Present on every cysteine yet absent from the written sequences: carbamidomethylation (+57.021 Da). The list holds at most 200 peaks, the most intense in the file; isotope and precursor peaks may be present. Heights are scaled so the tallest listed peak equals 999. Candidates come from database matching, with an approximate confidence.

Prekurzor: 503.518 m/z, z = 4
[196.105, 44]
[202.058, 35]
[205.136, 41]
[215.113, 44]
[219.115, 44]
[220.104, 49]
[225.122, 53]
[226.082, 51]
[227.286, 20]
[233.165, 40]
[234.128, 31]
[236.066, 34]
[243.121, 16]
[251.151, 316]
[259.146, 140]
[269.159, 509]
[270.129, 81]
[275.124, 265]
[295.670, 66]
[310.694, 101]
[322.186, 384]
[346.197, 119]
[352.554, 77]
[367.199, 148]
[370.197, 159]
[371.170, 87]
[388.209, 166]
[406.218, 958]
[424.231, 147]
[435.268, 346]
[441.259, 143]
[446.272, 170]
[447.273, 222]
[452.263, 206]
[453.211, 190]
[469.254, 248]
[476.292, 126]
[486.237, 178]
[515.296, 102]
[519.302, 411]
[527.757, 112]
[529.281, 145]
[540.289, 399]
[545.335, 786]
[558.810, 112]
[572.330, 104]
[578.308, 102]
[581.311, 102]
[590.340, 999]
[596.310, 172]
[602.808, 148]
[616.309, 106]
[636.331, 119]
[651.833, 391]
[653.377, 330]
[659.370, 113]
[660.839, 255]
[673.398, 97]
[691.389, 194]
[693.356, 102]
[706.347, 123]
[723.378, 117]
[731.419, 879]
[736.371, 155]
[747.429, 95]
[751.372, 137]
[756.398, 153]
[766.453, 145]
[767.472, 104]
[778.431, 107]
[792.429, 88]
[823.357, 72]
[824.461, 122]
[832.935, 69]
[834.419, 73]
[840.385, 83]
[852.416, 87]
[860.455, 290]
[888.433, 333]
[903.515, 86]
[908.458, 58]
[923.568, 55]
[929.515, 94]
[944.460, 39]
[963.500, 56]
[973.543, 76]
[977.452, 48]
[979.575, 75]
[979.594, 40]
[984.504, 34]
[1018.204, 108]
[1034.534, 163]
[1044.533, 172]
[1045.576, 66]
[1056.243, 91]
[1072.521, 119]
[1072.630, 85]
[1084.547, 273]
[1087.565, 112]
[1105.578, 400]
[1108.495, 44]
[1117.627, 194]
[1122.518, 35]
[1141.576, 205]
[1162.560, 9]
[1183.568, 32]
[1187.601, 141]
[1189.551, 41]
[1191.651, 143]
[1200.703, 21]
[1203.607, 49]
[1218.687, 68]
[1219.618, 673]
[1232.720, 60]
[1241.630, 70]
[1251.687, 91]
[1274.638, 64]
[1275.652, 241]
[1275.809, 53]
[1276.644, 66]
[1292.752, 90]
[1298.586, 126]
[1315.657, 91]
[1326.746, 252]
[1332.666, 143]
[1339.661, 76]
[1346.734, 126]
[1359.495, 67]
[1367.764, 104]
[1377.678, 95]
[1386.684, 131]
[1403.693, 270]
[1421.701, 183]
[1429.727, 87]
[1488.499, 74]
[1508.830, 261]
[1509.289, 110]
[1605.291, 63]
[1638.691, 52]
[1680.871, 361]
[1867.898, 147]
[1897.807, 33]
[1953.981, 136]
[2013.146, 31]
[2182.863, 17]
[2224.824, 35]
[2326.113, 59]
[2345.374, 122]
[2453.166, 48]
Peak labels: 269.159: y2 | 406.218: y3 | 519.302: y4 | 590.340: y5 | 295.670: y5 2+ | 691.389: y6 | 346.197: y6 2+ | 792.429: y7 | 219.115: b2 | 469.254: b4 | 540.289: b5 | 653.377: b6 | 766.453: b7 | 903.515: b8 | 452.263: b8 2+ | 1105.578: b10 | 1219.618: b11 | 660.839: b12 2+ | 1421.701: b13 | 251.151: y2-H2O | 388.209: y3-H2O | 1087.565: b10-H2O | 651.833: b12-H2O 2+ | 1403.693: b13-H2O | 441.259: a4 | 322.186: int(LHA) | 435.268: int(LHAL) | 453.211: int(LHSD)
Putative IDs:
  AFLHALLHSDNTTALHHL [very high, 99%]
Modifications: none
Theoretical neutral mass: 2010.0435 Da
Intensity explained: 38%
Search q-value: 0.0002
Neutral mass: 2010.043 Da
Peptide ends: one end was not made by the enzyme
Order taken from the database: A1-F2, L3-H4, S9-D10, H17-L18

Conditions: Sample origin: Mus musculus. Experimental condition: treatment: proximity-dependent biotinylation of Lima1 interactors; extract: anti-biotin antibody enrichment of biotinylated peptides. For digestion, trypsin was used. Recorded on timsTOF Pro. Fragment m/z values are singly charged equivalents where a charge could be assigned, and as recorded otherwise.